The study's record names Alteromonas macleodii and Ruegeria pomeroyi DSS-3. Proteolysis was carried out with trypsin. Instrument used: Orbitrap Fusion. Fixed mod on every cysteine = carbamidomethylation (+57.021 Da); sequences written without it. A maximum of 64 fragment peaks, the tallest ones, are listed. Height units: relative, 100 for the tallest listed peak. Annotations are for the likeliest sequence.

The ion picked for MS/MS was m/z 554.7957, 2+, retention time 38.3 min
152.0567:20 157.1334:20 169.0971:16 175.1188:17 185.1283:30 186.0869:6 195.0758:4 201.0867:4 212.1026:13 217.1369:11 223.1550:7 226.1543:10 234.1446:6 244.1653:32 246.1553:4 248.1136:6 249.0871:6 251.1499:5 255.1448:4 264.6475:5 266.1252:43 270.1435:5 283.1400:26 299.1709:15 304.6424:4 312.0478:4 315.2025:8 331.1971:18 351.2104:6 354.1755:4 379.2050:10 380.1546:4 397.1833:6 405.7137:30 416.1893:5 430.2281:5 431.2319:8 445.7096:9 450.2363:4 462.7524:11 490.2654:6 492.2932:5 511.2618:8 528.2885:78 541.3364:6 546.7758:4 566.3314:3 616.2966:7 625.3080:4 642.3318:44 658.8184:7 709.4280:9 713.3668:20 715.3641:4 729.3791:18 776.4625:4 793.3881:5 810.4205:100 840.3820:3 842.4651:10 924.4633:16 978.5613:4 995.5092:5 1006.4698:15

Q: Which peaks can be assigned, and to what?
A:
y1: 175.1188
y2: 246.1553
y4: 431.2319
y5: 528.2885
y5^2: 264.6475
y6: 642.3318
y7: 713.3668
y8: 810.4205
y8^2: 405.7137
y9: 924.4633
y10: 995.5092
b2: 185.1283
b3: 299.1709
y5-17: 511.2618
y6-17: 625.3080
y8-17: 793.3881
b5-17: 450.2363
a2: 157.1334
PA internal: 169.0971
AN internal: 186.0869
NP internal: 212.1026
ANP internal: 283.1400
ANPA internal: 354.1755
NPAN internal: 397.1833

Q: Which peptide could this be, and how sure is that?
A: LANPANPGQAR
Certainty: confident, 99%
Looks chimeric with: KPATPAPLPSK/2 at m/z 553.83, with b2 226.1543, y2 234.1446, y3 331.1971, y5 541.3364, b6 566.3314, y7 709.4280, b8 776.4625, y10 978.5613